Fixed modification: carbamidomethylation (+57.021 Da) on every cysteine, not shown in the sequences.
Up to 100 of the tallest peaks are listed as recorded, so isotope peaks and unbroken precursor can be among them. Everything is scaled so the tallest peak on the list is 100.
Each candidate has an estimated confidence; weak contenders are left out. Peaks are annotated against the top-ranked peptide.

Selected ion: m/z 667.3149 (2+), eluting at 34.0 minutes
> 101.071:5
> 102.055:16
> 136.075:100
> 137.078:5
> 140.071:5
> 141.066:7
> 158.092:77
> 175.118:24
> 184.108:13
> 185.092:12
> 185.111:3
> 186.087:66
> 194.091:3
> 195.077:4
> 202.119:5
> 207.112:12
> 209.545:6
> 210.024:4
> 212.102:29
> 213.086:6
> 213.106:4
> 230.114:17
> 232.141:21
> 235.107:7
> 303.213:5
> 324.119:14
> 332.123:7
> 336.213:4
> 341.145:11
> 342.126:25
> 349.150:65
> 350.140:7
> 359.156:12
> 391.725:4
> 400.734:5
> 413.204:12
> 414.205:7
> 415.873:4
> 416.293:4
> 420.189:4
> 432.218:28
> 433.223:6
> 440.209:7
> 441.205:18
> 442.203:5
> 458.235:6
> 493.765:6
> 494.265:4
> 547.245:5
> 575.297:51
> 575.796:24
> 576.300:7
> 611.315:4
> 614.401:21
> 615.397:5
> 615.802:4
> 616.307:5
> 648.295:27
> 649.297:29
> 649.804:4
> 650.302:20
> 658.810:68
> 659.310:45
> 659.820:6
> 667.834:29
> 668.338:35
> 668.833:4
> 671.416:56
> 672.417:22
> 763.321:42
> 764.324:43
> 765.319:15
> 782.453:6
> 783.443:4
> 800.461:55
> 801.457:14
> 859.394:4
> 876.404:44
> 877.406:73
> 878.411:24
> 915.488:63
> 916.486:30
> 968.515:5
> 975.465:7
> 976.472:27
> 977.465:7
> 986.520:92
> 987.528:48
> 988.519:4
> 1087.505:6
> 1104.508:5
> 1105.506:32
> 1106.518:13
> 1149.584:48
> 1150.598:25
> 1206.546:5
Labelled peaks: 175.118: y_1 +R | 232.141: y_2 +G | 432.218: y_4 +AE | 547.245: y_5 +D | 648.295: y_6 +T | 763.321: y_7 +D | 876.404: y_8 +L | 975.465: y_9 +V | 1104.508: y_10 +E | 230.114: b_2 +QT | 359.156: b_3 +E | 158.092: y_1-NH3 | 1087.505: y_10-NH3 | 212.102: b_2-H2O | 213.086: b_2-NH3 | 341.145: b_3-H2O | 342.126: b_3-NH3 | 440.209: b_4-H2O | 441.205: b_4-NH3 | 101.071: a_1 | 202.119: a_2 | 658.810: p-NH3 2+ | 102.055: Imm-E | 213.106: b_2-H2O isotope | 433.223: y_4 isotope | 659.310: p-NH3 2+ isotope
Peptide candidates:
1. QTEVLDTDAEGR (confident)
Modified residues: none | Chemical formula: C53H88N16O24 | Share of listed intensity explained: 29% | Bonds covered: 9 of 11 | Protein: Cyclase/dehydrase (RAM_12450, A0A9R0U7X6) | Position in protein: 37-48 | Order taken from the database: Q1-T2, A9-E10
Apparently also in the isolation window: NAYADEGPTLKR (2+, m/z 667.84): 186.087: b_2 | 303.213: y_2 | 349.150: b_3 | 420.189: b_4 | 614.401: y_5 | 671.416: y_6 | 800.461: y_7 | 915.488: y_8 | 986.520: y_9 | 1149.584: y_10

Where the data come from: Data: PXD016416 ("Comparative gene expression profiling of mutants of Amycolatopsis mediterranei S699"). Sample: Amycolatopsis mediterranei S699. Experimental condition: material: cells. The peptides result from digestion with trypsin. Note that the instrument was Q Exactive.